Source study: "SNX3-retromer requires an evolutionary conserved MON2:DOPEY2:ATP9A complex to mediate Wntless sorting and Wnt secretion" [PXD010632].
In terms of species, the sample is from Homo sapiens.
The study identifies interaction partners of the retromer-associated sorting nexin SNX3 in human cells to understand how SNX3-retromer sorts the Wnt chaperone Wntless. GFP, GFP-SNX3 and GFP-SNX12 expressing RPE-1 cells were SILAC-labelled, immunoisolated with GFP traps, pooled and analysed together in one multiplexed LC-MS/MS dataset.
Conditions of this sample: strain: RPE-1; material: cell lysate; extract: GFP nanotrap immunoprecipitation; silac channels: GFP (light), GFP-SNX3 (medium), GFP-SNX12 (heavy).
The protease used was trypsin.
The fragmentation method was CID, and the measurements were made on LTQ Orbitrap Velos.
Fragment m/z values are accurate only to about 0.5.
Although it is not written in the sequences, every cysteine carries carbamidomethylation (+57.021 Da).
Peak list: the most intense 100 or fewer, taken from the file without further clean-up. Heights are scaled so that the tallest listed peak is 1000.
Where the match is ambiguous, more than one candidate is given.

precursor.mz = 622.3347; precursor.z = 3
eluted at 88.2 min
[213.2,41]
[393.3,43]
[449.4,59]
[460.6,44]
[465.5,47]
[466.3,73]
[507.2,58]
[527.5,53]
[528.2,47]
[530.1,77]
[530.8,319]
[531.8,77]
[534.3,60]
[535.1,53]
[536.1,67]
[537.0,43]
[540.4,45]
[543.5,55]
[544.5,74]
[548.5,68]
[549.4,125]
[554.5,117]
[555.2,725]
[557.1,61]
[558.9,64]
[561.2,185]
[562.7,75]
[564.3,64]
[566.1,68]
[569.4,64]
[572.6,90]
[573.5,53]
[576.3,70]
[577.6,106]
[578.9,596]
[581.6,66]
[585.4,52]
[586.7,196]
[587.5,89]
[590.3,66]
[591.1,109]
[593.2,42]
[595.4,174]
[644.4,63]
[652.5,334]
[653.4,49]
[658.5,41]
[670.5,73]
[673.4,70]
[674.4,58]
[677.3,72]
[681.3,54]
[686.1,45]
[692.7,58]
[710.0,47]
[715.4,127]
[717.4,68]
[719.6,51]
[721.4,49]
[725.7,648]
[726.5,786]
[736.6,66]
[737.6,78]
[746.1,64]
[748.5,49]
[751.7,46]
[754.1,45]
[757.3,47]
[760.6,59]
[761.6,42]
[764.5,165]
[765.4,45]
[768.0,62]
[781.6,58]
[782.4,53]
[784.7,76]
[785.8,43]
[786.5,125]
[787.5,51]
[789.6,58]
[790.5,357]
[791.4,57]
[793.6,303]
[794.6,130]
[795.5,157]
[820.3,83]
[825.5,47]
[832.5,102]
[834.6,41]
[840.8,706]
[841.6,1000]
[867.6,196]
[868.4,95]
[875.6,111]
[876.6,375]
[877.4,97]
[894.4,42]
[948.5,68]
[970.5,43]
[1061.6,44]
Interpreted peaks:
ion	m/z
y6	673.4
y7	820.3
y8	948.5
y9	1061.6
y10²⁺	595.4
y11²⁺	652.5
y12²⁺	725.7
y13²⁺	790.5
y14²⁺	840.8
y14³⁺	561.2
y15²⁺	876.6
y15-H2O²⁺	867.6
b7-H2O	786.5
b7-H2O iso1	787.5
Possible sequences:
1. IATEFNQLQFHAVQSK(+4) (99%)
Mods: a SILAC label on K16; Theoretical neutral mass: 1863.9781 Da; Precursor mass error: +2.2 ppm; Matched intensity: 27%; Backbone bonds with an ion: 10 of 15; Observed mass: 1863.982 Da